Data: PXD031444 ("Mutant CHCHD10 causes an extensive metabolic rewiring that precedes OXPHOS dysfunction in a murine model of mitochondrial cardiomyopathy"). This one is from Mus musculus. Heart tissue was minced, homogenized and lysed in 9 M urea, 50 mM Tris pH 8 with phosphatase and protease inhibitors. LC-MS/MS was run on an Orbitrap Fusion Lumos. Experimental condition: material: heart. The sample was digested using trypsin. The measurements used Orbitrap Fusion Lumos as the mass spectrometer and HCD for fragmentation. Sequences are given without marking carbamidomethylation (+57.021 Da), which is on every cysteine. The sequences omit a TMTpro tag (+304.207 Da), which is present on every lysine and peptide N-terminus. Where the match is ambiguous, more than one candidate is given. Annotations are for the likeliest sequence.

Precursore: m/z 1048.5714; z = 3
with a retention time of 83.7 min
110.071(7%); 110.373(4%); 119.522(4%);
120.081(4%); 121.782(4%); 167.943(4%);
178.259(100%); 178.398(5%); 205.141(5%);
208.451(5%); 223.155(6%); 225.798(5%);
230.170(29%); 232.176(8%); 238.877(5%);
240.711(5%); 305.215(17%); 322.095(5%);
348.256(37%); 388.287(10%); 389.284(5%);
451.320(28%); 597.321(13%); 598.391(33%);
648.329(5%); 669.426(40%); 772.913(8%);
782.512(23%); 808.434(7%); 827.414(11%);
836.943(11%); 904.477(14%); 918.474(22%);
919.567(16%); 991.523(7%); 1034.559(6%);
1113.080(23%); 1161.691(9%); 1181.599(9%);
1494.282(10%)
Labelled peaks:
451.32: y1
598.39: y2
669.43: y3
782.51: y4
919.57: y5
1161.69: y7
597.32: b2
827.41: b4
772.91: b8^2
808.43: b9^2
836.94: b10^2
918.47: b11^2
1113.08: b14^2
1181.60: b15^2
110.07: imm H
120.08: imm F
305.22: cleaved tag
Plausible peptides:
* YETEKNNGAGYFLEHLAFK (very strong, 99%)
Mods: only the fixed ones | Error: +0.5 ppm | Intensity explained: 50% | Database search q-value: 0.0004 | Protein: Cytochrome b-c1 complex subunit 1, mitochondrial (Uqcrc1, Q9CZ13) | Location: 81-99 | Neutral mass: 3142.692 Da | Residues whose order the peaks leave open: Y1-E2, T3-E4, K5-G8, L13-E14